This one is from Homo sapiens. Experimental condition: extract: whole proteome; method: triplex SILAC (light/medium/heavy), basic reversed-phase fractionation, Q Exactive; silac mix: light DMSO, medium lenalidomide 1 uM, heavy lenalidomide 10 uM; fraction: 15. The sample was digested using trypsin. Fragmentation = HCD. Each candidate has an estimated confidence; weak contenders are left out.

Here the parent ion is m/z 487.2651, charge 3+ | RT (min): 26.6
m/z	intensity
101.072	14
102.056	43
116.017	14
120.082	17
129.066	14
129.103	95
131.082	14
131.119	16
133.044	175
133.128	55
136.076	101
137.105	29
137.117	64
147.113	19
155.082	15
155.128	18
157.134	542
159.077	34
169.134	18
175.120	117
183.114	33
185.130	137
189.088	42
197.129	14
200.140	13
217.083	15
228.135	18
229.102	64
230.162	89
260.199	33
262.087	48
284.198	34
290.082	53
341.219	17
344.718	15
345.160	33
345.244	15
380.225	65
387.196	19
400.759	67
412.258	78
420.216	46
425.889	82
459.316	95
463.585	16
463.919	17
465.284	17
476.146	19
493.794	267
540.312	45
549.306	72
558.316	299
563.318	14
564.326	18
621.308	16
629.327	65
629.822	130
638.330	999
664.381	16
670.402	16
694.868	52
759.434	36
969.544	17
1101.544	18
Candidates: {"ALC(cam)EGEIIDKRR": "99%"}
Elemental formula: C60H106N20O20S | Monoisotopic mass: 1458.7613 Da | Mass error: +8.3 ppm | Cleavages seen: 8 of 11 | From protein: Structural maintenance of chromosomes protein 5 (SMC5, Q8IY18) | Protein positions: 415-426 | Neutral mass: 1458.773 Da
Marked peaks: 102.06 = E immonium, 133.04 = C(cam) immonium, 157.13 = a2, 175.12 = y1, 185.13 = b2, 230.16 = y3²⁺, 262.09 = int C(cam)E-CO, 290.08 = int C(cam)E, 345.16 = b3, 400.76 = y6²⁺, 425.89 = y10³⁺, 459.32 = y3, 463.59 = y11³⁺, 463.92 = y11³⁺ isotope, 465.28 = y7²⁺, 476.15 = int C(cam)EGE, 493.79 = y8²⁺, 549.31 = y9-H2O²⁺, 558.32 = y9²⁺, 629.33 = y10-H2O²⁺, 629.82 = y10-NH3²⁺, 638.33 = y10²⁺, 670.40 = y5-NH3, 694.87 = y11²⁺, 969.54 = y8-NH3